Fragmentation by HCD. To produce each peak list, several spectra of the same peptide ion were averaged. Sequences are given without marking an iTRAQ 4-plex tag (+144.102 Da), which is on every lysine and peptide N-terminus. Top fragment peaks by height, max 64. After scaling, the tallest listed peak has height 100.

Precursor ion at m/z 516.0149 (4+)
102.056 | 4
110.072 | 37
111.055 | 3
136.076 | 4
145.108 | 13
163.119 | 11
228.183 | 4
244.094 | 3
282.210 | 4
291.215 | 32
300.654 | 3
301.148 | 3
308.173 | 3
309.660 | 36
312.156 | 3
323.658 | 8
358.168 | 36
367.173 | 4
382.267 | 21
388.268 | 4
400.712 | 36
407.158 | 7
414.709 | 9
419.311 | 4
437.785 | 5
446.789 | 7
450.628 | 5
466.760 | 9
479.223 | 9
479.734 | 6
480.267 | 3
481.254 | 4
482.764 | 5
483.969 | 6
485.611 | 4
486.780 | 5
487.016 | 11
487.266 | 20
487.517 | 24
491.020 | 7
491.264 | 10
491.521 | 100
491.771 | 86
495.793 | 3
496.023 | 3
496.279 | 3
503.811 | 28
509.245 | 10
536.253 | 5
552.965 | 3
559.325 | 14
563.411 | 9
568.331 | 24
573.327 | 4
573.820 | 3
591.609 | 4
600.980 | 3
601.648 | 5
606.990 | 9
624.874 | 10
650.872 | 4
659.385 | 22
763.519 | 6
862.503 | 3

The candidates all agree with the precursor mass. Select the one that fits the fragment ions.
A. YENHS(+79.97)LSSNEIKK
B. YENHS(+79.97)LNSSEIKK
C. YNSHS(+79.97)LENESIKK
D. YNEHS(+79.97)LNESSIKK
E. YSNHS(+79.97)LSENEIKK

C, namely YNSHS(+79.97)LENESIKK.

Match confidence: 98%
Fragment assignments:
imm. E	102.056
imm. H	110.072
imm. Y	136.076
whole tag	145.108
EN internal	244.094
y2++	282.210
y1+	291.215
b1+	308.173
b4++	323.658
b5-H3PO4++	358.168
y4++	382.267
b5++	407.158
b6-H3PO4++	414.709
y5-H2O++	437.785
y5++	446.789
a3+	481.254
p-H3PO4++++	491.521
p-H3PO4++++ M+1	491.771
y6++	503.811
b3+	509.245
b8-H3PO4++	536.253
y7-H2O++	559.325
y2+	563.411
y7++	568.331
y8++	624.874
y9-H3PO4++	659.385